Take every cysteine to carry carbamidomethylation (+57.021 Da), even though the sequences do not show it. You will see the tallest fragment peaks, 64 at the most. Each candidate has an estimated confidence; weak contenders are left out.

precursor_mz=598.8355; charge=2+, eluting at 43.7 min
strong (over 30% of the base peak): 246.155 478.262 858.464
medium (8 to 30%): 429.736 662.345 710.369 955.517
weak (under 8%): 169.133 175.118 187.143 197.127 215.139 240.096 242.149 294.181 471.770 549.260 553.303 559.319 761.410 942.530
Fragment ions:
478.262,y9²⁺
246.155,y2
858.464,y8
955.517,y9
429.736,y8²⁺
662.345,y6
175.118,y1
549.260,y5
761.410,y7
169.133,internal PV-CO
197.127,internal PV
242.149,b3
215.139,internal LT
187.143,internal LT-CO
294.181,internal PPV
Interpretation: AGLPPVLTSDAR
Match confidence: 0.99
Molecular formula: C52H89N15O17
Precursor mass error: +0.3 ppm
Matched intensity: 90%
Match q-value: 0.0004
Measured neutral mass: 1195.656 Da
Order not fixed by the main ion series: A1-L3, T8-D10

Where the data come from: Recorded for this sample: organism: Homo sapiens; material: dental calculus (ancient). Digestion of the proteins employed trypsin. Measured on Q Exactive HF.